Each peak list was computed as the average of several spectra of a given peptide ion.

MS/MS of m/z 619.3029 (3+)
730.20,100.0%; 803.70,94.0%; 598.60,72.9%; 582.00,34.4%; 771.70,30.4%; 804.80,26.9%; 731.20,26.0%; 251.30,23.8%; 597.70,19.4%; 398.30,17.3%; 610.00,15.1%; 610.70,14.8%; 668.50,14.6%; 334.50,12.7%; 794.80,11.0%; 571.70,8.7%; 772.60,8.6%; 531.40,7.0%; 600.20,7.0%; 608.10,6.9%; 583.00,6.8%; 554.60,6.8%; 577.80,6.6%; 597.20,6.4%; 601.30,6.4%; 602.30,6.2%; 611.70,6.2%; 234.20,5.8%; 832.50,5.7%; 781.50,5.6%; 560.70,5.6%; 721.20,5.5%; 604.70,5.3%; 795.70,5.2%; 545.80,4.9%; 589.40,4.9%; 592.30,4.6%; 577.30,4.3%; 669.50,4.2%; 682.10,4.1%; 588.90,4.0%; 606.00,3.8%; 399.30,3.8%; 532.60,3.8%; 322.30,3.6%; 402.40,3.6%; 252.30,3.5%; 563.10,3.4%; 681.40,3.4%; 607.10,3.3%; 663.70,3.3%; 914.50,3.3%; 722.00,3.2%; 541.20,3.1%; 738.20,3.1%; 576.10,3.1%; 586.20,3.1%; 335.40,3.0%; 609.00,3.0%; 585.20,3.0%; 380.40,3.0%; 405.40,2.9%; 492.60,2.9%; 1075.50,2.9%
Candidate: IHM(ox)PYTNAMIHEVQR
Est. probability: 0.98
Not ruled out: -
Calculated mass: 1854.8869 Da | Backbone bonds with an ion: 9 of 14 | Protein match: Cytochrome P450 2C12, female-specific (Cyp2c12, P11510) | Protein positions: 343-357 | Organism: Rattus norvegicus
Assignments:
251.30 → b(2)
398.30 → b(3)
399.30 → b(3) isotope
402.40 → y(3)
492.60 → y(8)++
531.40 → y(4)
582.00 → y(14)+++
668.50 → y(5)
669.50 → y(5) isotope
681.40 → y(11)++
730.20 → y(12)++
781.50 → y(6)
794.80 → y(13)-H2O++ or y(13)-NH3++
803.70 → y(13)++
1075.50 → b(9)

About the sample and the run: In terms of species, the sample is from Rattus norvegicus. Fragmentation was done with CID. Fragments were measured at unit resolution, so match them within 0.5 m/z.